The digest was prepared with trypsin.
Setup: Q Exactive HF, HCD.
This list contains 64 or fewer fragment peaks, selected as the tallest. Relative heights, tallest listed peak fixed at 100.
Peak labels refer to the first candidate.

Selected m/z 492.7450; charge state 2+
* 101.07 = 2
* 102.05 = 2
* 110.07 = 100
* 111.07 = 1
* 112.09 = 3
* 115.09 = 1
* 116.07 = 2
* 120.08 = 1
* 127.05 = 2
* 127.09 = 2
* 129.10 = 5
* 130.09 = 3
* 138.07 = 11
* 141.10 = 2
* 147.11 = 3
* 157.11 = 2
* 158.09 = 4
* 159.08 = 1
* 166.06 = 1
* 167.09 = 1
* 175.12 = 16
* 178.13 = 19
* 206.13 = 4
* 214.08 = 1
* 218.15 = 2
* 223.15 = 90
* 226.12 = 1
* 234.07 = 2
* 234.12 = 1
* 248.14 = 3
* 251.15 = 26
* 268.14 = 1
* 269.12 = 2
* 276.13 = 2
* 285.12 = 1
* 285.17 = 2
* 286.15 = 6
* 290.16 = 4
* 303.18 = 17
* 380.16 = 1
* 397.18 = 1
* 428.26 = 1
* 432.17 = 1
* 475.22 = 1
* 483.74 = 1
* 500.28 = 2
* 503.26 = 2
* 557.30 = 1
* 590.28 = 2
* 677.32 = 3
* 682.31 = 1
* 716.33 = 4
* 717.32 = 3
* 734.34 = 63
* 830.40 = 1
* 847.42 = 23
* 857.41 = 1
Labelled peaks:
y1: 175.12
y2: 303.18
y4: 503.26
y5: 590.28
y6: 677.32
y7: 734.34
y8: 847.42
b2: 251.15
b7: 682.31
y1-H2O: 157.11
y1-NH3: 158.09
y2-H2O: 285.17
y2-NH3: 286.15
y7-H2O: 716.33
y7-NH3: 717.32
y8-NH3: 830.40
b3-H2O: 290.16
a2: 223.15
prec-H2O++: 483.74
SA internal: 159.08
immonium Q: 101.07
immonium E: 102.05
immonium H: 110.07
immonium R-NH3: 112.09
Assignment: HIGSSAEQR (99%)
Mods: none
Chemical formula: C39H65N15O15
Theoretical neutral mass: 983.4785 Da
Precursor mass error: -3.1 ppm
Intensity explained: 82%
Cleavages seen: 7 of 8